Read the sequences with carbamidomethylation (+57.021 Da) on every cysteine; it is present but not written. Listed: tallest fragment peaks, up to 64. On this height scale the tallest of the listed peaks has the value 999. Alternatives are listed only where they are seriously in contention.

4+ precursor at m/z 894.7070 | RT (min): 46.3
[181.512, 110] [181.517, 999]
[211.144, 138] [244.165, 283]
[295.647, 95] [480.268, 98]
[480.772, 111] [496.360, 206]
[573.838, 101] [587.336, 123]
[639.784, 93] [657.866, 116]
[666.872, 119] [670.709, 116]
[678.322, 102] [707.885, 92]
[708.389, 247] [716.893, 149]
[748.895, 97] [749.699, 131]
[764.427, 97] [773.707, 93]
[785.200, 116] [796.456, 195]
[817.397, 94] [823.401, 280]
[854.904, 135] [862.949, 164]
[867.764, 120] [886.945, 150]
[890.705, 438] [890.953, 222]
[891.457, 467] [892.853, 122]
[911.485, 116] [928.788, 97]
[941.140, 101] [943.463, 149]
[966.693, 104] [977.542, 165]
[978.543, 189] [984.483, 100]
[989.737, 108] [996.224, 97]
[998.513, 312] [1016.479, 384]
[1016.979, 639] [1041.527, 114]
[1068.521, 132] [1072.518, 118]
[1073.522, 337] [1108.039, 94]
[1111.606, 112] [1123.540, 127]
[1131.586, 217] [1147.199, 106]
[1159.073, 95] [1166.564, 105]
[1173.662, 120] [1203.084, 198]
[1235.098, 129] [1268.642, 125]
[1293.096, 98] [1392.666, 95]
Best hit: LPLTLHNTSPVSATLM(ox)CDLVQHPEFQLLCPK, high, 90%
Mods: oxidation on M16 | Chemical formula: C158H255N41O47S3 | Calculated mass: 3574.7986 Da | From protein: Calponin-homology (CH) domain-containing protein (CHLRE_17g704300v5, A0A2K3CP55) | Location: 982-1012 | Taxon: Chlamydomonas reinhardtii | Residues whose order the peaks leave open: L1-P2, L3-S9, P10-V11, S12-T14, L15-D18, L19-Q21, P23-C29, P30-K31
Peak annotations:
211.144 → b2
244.165 → y2
480.268 → b9-H2O++
480.772 → b9-H2O++ M+1
587.336 → b11++
707.885 → b14-H2O++
716.893 → b14++
764.427 → b15-H2O++
977.542 → b9
978.543 → b9 M+1
984.483 → b18++
1072.518 → y17++
1131.586 → y9
1173.662 → b11
1268.642 → y10

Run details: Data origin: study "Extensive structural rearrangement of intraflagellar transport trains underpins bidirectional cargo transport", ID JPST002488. The analysed material came from Chlamydomonas reinhardtii. Conditions of this sample: strain: CC-4422 (dhc1b-3, mt+); genotype: dhc1b-3 temperature-sensitive dynein-2 heavy chain mutant; material: cilia; treatment: 34 °C for 10 hours, in situ DSSO cross-linking; medium: Tris-acetate-phosphate (TAP); extract: DSSO cross-linked peptides, size exclusion chromatography fraction; fraction: SEC B2. Digest: trypsin. Spectra from Orbitrap Eclipse.